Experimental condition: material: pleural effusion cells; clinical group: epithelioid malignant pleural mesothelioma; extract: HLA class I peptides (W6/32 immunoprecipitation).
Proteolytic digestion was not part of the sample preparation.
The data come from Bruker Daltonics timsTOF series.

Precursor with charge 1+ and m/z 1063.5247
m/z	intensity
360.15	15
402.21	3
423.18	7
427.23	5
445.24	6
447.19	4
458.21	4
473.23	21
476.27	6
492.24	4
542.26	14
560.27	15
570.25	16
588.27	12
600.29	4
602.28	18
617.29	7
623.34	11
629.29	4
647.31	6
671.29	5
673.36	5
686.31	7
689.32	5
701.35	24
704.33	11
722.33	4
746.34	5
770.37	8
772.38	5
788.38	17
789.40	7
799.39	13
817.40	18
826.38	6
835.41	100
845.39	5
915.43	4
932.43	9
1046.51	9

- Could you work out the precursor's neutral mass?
  1062.517 Da, which is the difference m/z − 1.00728 multiplied by 1.

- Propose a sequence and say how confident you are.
  EVPDFLSGSL [almost certain, 99%]

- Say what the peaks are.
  {"y8": 835.41, "b6": 701.35, "int(PDFL)": 473.23, "y8-H2O": 817.40, "b7": 788.38, "b5-H2O": 570.25, "int(PDF)": 360.15, "a5": 560.27, "b5": 588.27, "y6": 623.34, "b9": 932.43, "precursor-NH3": 1046.51, "b7-H2O": 770.37, "int(PDFLSG)": 617.29, "y5": 476.27, "b8": 845.39, "a6": 673.36}